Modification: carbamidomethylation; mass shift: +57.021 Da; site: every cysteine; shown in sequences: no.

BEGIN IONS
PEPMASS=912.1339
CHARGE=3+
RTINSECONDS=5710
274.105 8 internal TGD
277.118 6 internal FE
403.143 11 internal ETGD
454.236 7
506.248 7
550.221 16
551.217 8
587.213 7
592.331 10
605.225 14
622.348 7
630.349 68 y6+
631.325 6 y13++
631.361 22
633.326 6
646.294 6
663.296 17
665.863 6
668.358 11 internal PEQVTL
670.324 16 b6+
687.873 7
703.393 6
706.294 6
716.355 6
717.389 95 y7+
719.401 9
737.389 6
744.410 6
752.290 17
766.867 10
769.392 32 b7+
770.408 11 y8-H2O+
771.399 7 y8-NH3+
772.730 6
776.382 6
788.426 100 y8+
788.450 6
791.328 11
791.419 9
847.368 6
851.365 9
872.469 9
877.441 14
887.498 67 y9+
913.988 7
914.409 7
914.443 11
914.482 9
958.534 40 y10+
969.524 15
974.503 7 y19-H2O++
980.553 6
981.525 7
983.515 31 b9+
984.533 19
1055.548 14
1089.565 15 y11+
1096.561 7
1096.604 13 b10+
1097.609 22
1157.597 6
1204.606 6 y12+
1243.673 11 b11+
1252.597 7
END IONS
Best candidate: IAMPEQVTLLFETGDMAVASPATVSR
Posterior probability: 0.99
Elemental formula: C119H196N30O39S2; Intensity explained: 57%; Order not fixed by the main ion series: I1-Q6, T8-L9, E12-T13, P21-R26

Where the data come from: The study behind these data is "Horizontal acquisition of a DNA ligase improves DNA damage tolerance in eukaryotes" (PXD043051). The sample derives from Adineta vaga. Sample conditions: material: whole animal soluble protein extract. Enzyme: trypsin. The experiment used timsTOF Pro as its mass spectrometer.